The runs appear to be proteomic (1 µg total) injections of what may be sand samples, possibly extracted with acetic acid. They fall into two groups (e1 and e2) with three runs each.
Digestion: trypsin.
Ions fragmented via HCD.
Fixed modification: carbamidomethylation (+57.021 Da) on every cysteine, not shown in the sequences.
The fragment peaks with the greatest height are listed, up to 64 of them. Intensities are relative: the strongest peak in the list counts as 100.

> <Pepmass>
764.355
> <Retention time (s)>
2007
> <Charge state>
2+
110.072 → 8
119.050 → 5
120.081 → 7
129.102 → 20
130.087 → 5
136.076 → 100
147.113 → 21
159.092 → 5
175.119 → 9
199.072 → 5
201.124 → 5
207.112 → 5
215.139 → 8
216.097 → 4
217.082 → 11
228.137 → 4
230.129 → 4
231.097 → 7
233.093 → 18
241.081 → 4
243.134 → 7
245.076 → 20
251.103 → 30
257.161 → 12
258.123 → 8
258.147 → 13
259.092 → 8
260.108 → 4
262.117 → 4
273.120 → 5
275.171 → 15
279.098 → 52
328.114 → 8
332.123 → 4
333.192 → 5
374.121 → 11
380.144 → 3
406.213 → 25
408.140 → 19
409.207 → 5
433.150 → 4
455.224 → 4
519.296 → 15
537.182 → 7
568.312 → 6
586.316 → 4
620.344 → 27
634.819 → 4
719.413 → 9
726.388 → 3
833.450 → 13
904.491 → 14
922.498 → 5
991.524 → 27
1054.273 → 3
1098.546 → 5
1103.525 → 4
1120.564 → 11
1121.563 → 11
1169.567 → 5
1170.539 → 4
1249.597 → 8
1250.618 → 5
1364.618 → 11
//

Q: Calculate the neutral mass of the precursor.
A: Take the m/z, subtract 1.00728, multiply what remains by 2, and you get 1526.695 Da.

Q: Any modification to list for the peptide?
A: None.

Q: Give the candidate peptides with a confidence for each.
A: YDEESANVTLMQK 0.99

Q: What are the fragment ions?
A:
129.102  y1-H2O
130.087  y1-NH3
136.076  imm(Y)
147.113  y1
199.072  internal ES-H2O
201.124  internal VT
215.139  internal TL
217.082  internal ES
231.097  internal EE-CO
241.081  internal EE-H2O
245.076  internal DE
251.103  a2
257.161  y2-H2O
258.147  y2-NH3
259.092  internal EE
260.108  internal MQ
273.120  internal SAN
275.171  y2
279.098  b2
374.121  internal DEE
380.144  a3
406.213  y3
408.140  b3
519.296  y4
537.182  b4
620.344  y5
719.413  y6
833.450  y7
904.491  y8
991.524  y9
1120.564  y10
1121.563  y10 M+1
1249.597  y11

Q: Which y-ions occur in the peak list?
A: y1, y2, y3, y4, y5, y6, y7, y8, y9, y10 and y11.